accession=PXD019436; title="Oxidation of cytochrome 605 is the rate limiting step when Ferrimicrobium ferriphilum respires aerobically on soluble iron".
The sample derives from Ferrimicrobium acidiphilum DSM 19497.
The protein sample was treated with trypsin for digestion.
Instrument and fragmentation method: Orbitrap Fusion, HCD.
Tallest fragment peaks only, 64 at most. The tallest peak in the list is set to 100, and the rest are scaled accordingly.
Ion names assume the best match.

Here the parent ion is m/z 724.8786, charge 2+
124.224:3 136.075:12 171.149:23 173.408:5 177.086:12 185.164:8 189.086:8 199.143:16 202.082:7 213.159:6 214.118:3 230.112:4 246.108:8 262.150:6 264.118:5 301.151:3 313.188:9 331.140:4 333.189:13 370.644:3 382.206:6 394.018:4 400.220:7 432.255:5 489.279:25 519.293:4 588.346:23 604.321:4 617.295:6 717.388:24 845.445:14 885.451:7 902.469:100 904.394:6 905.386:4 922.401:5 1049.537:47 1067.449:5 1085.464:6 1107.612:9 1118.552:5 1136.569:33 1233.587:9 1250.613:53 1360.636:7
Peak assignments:
| m/z | ion |
|---|---|
| 262.150 | y_2+ +SR |
| 333.189 | y_3+ +A |
| 432.255 | y_4+ +V |
| 489.279 | y_5+ +G |
| 588.346 | y_6+ +V |
| 717.388 | y_7+ +E |
| 845.445 | y_8+ +Q |
| 902.469 | y_9+ +G |
| 1049.537 | y_10+ +F |
| 1136.569 | y_11+ +S |
| 1250.613 | y_12+ +N |
| 199.143 | b_2+ +VV |
| 313.188 | b_3+ +N |
| 400.220 | b_4+ +S |
| 885.451 | y_9-NH3+ |
| 1118.552 | y_11-H2O+ |
| 1233.587 | y_12-NH3+ |
| 617.295 | y_12-NH3++ |
| 382.206 | b_4-H2O+ |
| 171.149 | a_2+ |
| 202.082 | int NS |
| 214.118 | int VN |
| 301.151 | int VNS |
Shortlist:
1. VVNSFGQEVGVASR	99%
Modifications: none
Theoretical neutral mass: 1447.7419 Da
Precursor mass error: +0.5 ppm
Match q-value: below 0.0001
Protein: Penicillin-binding protein PbpB (pbpB1, A0A0D8FXR8)
Location: 216-229